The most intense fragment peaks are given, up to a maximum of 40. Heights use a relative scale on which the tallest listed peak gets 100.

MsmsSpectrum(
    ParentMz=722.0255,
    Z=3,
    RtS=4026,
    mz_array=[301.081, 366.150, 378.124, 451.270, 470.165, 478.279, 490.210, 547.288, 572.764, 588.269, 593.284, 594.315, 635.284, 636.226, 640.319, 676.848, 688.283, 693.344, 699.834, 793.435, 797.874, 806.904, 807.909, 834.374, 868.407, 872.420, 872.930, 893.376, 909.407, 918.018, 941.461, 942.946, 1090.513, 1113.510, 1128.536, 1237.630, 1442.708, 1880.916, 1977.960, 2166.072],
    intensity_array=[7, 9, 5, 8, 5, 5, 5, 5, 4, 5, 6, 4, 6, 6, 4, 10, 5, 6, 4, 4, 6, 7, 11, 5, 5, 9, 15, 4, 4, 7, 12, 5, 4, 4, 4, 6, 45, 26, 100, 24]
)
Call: SVPHMSFVWGDKNVEYLR (99%)
PTMs: none; Formula: C99H146N26O27S; Calculated mass: 2163.0571 Da; Precursor mass error: -1.1 ppm; Matched intensity: 42%; Backbone bonds with an ion: 9 of 17; Species: Flavobacterium johnsoniae; Neutral mass: 2163.055 Da; Order not fixed by the main ion series: S1-V2, S6-V8, D11-K12, N13-E15, Y16-R18
Assigned peaks: y16 (1977.96), y15 (1880.92), y14 2+ (872.42), int MSF (366.15), y3 (451.27), y13 2+ (806.90), y9 2+ (547.29), y10 2+ (640.32), y6 (793.44), b10 (1128.54)

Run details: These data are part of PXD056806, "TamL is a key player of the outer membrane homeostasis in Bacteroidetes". Sample organism: Flavobacterium johnsoniae. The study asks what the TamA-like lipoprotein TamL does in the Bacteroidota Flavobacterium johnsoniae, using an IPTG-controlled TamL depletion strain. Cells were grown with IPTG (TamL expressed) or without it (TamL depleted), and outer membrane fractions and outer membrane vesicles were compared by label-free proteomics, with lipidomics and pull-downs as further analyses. Sample details: medium: CYE medium. Enzyme: trypsin. What were the spectra measured on? timsTOF Pro.